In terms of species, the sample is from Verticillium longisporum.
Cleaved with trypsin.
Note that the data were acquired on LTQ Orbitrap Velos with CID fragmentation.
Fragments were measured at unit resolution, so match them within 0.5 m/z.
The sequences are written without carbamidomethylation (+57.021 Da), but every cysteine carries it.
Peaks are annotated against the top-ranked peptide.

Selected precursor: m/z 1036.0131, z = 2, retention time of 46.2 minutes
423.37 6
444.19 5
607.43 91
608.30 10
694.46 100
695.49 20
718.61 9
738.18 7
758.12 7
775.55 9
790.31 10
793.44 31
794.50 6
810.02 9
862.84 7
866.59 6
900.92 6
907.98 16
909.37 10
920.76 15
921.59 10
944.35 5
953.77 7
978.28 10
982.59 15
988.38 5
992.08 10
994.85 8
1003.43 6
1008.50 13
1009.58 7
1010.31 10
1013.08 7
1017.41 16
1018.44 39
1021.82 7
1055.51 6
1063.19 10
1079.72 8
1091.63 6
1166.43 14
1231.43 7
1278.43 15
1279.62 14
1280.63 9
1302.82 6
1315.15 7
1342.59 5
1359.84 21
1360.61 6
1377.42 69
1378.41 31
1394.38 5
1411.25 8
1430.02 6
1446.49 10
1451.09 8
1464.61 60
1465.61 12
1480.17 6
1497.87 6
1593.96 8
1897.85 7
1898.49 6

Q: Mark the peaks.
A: y3 423.37, y5 607.43, y6 694.46, y7 793.44, y9 1008.50, y10 1079.72, y11 1166.43, b11 1063.19, b13 1278.43, b14 1377.42, b15 1464.61, b8-H2O 758.12, b15-H2O 1446.49, y5 13C 608.30, y6 13C 695.49, y7 13C 794.50, y9 13C 1009.58, b13 13C 1279.62, b14 13C 1378.41

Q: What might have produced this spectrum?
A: TSFAAQAVESASQVSPSFTR - very high, 99%

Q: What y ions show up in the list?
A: y3, y5, y6, y7, y9, y10 and y11.

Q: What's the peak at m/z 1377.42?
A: The signal at m/z 1377.42 corresponds to b14, namely the first 14 residues (TSFAAQAVESASQV), charge 1+.

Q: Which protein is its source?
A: Peptidase A1 domain-containing protein (BN1723_016169, A0A0G4N9U1), residues 253 to 272 (not unique: other genes encoding it, 2).